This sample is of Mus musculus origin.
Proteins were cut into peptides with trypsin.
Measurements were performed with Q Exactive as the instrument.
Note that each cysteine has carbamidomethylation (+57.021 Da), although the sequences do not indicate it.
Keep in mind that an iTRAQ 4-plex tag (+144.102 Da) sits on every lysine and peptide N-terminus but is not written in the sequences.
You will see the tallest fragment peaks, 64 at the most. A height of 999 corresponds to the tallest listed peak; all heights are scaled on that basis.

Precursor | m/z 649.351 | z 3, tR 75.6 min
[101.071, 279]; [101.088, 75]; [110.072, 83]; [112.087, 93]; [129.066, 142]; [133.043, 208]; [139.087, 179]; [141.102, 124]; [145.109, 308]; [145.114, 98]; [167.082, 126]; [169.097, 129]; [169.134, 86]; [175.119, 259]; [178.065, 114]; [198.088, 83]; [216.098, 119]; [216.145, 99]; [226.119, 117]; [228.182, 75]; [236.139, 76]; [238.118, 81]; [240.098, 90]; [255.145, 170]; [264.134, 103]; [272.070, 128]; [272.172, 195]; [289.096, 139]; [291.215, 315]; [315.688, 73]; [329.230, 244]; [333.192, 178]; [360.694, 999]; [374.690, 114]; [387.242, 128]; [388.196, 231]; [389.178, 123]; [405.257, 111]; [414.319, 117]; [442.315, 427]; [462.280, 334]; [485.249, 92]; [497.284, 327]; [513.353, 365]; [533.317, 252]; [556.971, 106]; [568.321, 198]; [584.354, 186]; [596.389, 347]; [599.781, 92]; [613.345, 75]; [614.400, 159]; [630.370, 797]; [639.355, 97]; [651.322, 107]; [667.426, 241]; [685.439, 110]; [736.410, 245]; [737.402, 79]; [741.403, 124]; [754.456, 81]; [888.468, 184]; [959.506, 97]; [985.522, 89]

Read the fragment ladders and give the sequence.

The precursor at m/z 649.351, charge 3+, has a neutral mass of 1945.031 Da.

y-ion series, C-terminus onward, starting at 19.018 (water plus a proton):
y1 291.215: +272.197 = K(+144.10)
y2 405.257: +114.042 = N
y3 462.280: +57.023 = G
y4 533.317: +71.037 = A
y5 630.370: +97.053 = P
Delta mass, final y ion to intact peptide (MH+): 1315.67 = unidentified residues

b ladder as read from the N-terminus, with a proton (1.007) as the base:
b1 216.145: +215.138 = A with the terminal +144.10
b2 329.230: +113.085 = L/I
b3 442.315: +113.085 = L/I
b4 513.353: +71.038 = A
b5 614.400: +101.047 = T
b6 685.439: +71.039 = A

Joining the ladders at b 685.439 and y 630.370: 631.24 = unidentified residues

That gives ALLATA(631.24 Da)PAGNK; these steps do not settle the rest. Read L as L or I.

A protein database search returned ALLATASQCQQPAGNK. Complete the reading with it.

SQC(+57.02)QQ accounts for the 631.24 gap (calc. 631.238).
The whole peptide comes to 1945.029 Da, against 1945.031 measured.

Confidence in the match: very strong, 99%
Ions assigned: 101.07 -> imm. Q | 133.04 -> imm. C(cam) | 145.11 -> cleaved tag | 216.15 -> b1 | 226.12 -> internal PAG | 291.22 -> y1 | 315.69 -> y5²⁺ | 329.23 -> b2 | 405.26 -> y2 | 414.32 -> a3 | 442.32 -> b3 | 462.28 -> y3 | 513.35 -> b4 | 533.32 -> y4 | 596.39 -> b5-H2O | 613.35 -> y5-NH3 | 614.40 -> b5 | 630.37 -> y5 | 667.43 -> b6-H2O | 685.44 -> b6 | 741.40 -> y6-NH3 | 754.46 -> b7-H2O